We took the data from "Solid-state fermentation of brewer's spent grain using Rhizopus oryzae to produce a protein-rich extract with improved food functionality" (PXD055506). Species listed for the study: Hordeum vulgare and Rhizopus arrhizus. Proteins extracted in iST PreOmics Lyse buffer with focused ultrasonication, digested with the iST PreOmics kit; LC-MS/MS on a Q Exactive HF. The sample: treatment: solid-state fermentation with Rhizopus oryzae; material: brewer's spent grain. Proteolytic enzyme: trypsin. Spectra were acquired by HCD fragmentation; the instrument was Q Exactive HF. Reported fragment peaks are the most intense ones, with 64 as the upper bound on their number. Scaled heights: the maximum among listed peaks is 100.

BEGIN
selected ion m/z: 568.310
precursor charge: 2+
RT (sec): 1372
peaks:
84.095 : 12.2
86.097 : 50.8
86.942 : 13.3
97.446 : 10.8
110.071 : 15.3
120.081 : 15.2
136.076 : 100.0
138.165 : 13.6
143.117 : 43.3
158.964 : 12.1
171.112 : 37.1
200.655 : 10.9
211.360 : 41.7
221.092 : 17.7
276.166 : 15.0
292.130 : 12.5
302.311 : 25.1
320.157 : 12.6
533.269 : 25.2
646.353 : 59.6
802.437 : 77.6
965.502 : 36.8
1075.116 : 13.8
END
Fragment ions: 276.17 is y2 +TR, 533.27 is y4 +QE, 646.35 is y5 +I, 802.44 is y7 +GV, 965.50 is y8 +Y, 171.11 is b2 +VA, 143.12 is a2, 221.09 is int(YG), 292.13 is int(AYG), 320.16 is int(YGV), 86.10 is immonium L/I, 136.08 is immonium Y
Peptide call: VAYGVIQETR (0.99)
Modifications: none
Theoretical neutral mass: 1134.6033 Da
Cleavages seen: 5 of 9
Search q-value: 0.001
Order not fixed by the main ion series: V1-A2, G4-V5, Q7-E8, T9-R10